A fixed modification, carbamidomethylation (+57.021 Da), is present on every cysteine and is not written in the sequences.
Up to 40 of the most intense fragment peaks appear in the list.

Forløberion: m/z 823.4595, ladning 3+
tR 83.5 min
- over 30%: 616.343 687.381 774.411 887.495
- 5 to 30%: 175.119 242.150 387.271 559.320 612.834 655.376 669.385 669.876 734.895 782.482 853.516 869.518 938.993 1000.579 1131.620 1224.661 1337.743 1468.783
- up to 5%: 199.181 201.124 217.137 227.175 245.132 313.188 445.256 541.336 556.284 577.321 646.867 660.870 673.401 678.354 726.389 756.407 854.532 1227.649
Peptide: AKDILQLAAENGLMLLSAGGDVLR
Confidence in the match: very high, 99%
Modified residues: none | Elemental formula: C107H186N30O34S | Theoretical neutral mass: 2467.3468 Da | Intensity explained: 86% | Cleavages seen: 13 of 23 | Protein match: Acetylornithine/succinyldiaminopimelate aminotransferase (argD, Q7N9E5) | Location: 353-376 | Species: Photorhabdus laumondii | Neutral mass: 2467.357 Da | Order not shown by the fragments: A1-L5, Q6-L7, A9-G12, G20-D21, V22-L23
Identified fragments: 175.12 = y1; 199.18 = internal IL-CO; 201.12 = internal LS; 217.14 = internal LM-CO; 227.18 = internal IL; 242.15 = internal LQ; 245.13 = internal LM; 313.19 = internal QLA; 387.27 = y3; 541.34 = b5; 559.32 = y5; 612.83 = b12++; 616.34 = y6; 687.38 = y7; 726.39 = b14-NH3++; 734.90 = b14++; 756.41 = y8-H2O; 774.41 = y8; 782.48 = b7; 853.52 = b8; 854.53 = b8 isotope; 887.50 = y9; 1000.58 = y10; 1131.62 = y11; 1224.66 = b12; 1337.74 = b13; 1468.78 = b14

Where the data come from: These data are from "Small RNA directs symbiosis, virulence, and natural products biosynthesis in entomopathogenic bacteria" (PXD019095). The sample was prepared from Photorhabdus laumondii. Digestion was done with trypsin. Mass spectrometer: Q Exactive.